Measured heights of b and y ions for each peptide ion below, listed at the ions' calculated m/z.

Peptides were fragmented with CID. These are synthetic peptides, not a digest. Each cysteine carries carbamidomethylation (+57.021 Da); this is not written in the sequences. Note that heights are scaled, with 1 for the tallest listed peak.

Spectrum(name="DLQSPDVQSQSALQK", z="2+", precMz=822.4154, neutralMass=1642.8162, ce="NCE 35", peak_list=[(275.171, 0.032, "y2"), (357.177, 0.106, "b3"), (381.211, 0.002, "y7++"), (388.255, 0.093, "y3"), (444.209, 0.278, "b4"), (445.241, 0.029, "y8++"), (459.293, 0.062, "y4"), (541.262, 0.005, "b5"), (546.325, 0.185, "y5"), (600.815, 0.143, "y11++"), (644.331, 0.263, "y12++"), (656.289, 0.024, "b6"), (674.383, 0.076, "y6"), (708.360, 0.467, "y13++"), (755.357, 0.172, "b7"), (761.415, 0.333, "y7"), (764.902, 0.052, "y14++"), (883.416, 0.122, "b8"), (889.474, 0.345, "y8"), (970.448, 0.051, "b9"), (988.542, 0.062, "y9"), (1098.506, 0.114, "b10"), (1103.569, 0.032, "y10"), (1185.538, 0.065, "b11"), (1200.622, 1.000, "y11"), (1256.575, 0.102, "b12"), (1287.654, 0.589, "y12"), (1369.659, 0.119, "b13"), (1415.713, 0.008, "y13"), (1497.718, 0.111, "b14")])

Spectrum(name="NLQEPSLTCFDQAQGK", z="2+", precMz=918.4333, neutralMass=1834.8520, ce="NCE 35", peak_list=[(332.193, 0.027, "y3"), (356.193, 0.108, "b3"), (403.230, 0.089, "y4"), (477.211, 0.006, "y8++"), (485.235, 0.232, "b4"), (531.289, 0.105, "y5"), (582.288, 0.022, "b5"), (584.277, 0.006, "y10++"), (646.315, 0.256, "y6"), (669.320, 0.014, "b6"), (676.319, 0.151, "y12++"), (740.840, 0.057, "y13++"), (782.404, 0.120, "b7"), (793.384, 0.130, "y7"), (804.870, 0.288, "y14++"), (861.412, 0.076, "y15++"), (883.452, 0.088, "b8"), (953.415, 0.187, "y8"), (1043.483, 0.041, "b9"), (1054.462, 0.324, "y9"), (1167.546, 0.065, "y10"), (1190.551, 0.145, "b10"), (1254.578, 0.060, "y11"), (1305.578, 0.114, "b11"), (1351.631, 1.000, "y12"), (1433.637, 0.049, "b12"), (1480.674, 0.181, "y13"), (1504.674, 0.042, "b13"), (1608.732, 0.007, "y14"), (1632.732, 0.063, "b14"), (1689.754, 0.028, "b15")])

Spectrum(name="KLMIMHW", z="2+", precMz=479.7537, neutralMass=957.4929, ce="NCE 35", peak_list=[(205.097, 0.251, "y1"), (242.186, 0.083, "b2"), (309.179, 0.004, "b5++"), (342.156, 0.279, "y2"), (359.164, 0.014, "y5++"), (373.227, 0.064, "b3"), (377.709, 0.221, "b6++"), (473.197, 0.023, "y3"), (486.311, 0.098, "b4"), (586.281, 0.258, "y4"), (617.351, 0.358, "b5"), (717.321, 1.000, "y5"), (754.410, 0.782, "b6"), (830.405, 0.993, "y6")])

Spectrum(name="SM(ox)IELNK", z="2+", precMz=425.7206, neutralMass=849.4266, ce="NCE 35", peak_list=[(147.113, 0.052, "y1"), (235.075, 0.291, "b2"), (252.145, 0.012, "y4++"), (261.156, 0.096, "y2"), (308.687, 0.012, "y5++"), (348.159, 0.116, "b3"), (374.240, 0.132, "y3"), (382.205, 0.071, "y6++"), (477.201, 0.110, "b4"), (503.282, 0.266, "y4"), (590.285, 0.081, "b5"), (616.366, 1.000, "y5"), (704.328, 0.058, "b6"), (763.402, 0.008, "y6")])

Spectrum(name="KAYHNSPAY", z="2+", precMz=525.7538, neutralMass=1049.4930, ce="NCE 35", peak_list=[(182.081, 0.146, "y1"), (200.139, 0.011, "b2"), (253.118, 0.035, "y2"), (307.656, 0.010, "b5++"), (350.171, 0.196, "y3"), (351.172, 0.056, "b6++"), (363.203, 0.038, "b3"), (435.217, 1.000, "b8++"), (437.203, 0.095, "y4"), (500.262, 0.235, "b4"), (551.246, 0.045, "y5"), (614.305, 0.100, "b5"), (688.305, 0.107, "y6"), (701.337, 0.251, "b6"), (851.368, 0.077, "y7"), (869.426, 0.150, "b8"), (922.405, 0.140, "y8")])

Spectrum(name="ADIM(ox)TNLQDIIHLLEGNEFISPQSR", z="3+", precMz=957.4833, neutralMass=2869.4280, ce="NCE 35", peak_list=[(287.651, 0.003, "y5++"), (300.155, 0.023, "b3"), (344.193, 0.034, "y6++"), (390.210, 0.026, "y3"), (447.191, 0.027, "b4"), (482.248, 0.039, "y8++"), (487.262, 0.339, "y4"), (539.270, 0.059, "y9++"), (548.238, 0.036, "b5"), (574.294, 1.000, "y5"), (662.281, 0.030, "b6"), (687.378, 0.375, "y6"), (691.343, 0.045, "b12++"), (745.386, 0.084, "y13++"), (747.885, 0.141, "b13++"), (775.365, 0.073, "b7"), (804.427, 0.127, "b14++"), (813.915, 0.154, "y14++"), (834.447, 0.557, "y7"), (868.948, 0.155, "b15++"), (870.457, 0.094, "y15++"), (897.459, 0.071, "b16++"), (903.424, 0.124, "b8"), (926.999, 0.113, "y16++"), (963.489, 0.045, "y8"), (984.513, 0.107, "y17++"), (1018.451, 0.005, "b9"), (1019.002, 0.414, "b18++"), (1048.542, 0.164, "y18++"), (1077.532, 0.151, "y9"), (1092.536, 0.338, "b19++"), (1105.084, 0.090, "y19++"), (1131.535, 0.075, "b10"), (1134.554, 0.311, "y10"), (1149.078, 0.896, "b20++"), (1162.106, 0.187, "y20++"), (1192.594, 0.235, "b21++"), (1241.120, 0.059, "b22++"), (1244.619, 0.049, "b11"), (1263.596, 0.158, "y11"), (1286.147, 0.087, "y22++"), (1305.149, 0.025, "b23++"), (1342.689, 0.030, "y23++"), (1348.665, 0.065, "b24++"), (1376.680, 0.049, "y12"), (1381.678, 0.032, "b12"), (1400.203, 0.019, "y24++"), (1489.765, 0.033, "y13"), (1494.762, 0.053, "b13"), (1607.846, 0.046, "b14"), (1626.823, 0.016, "y14"), (1736.889, 0.031, "b15"), (1739.907, 0.023, "y15"), (1793.910, 0.022, "b16")])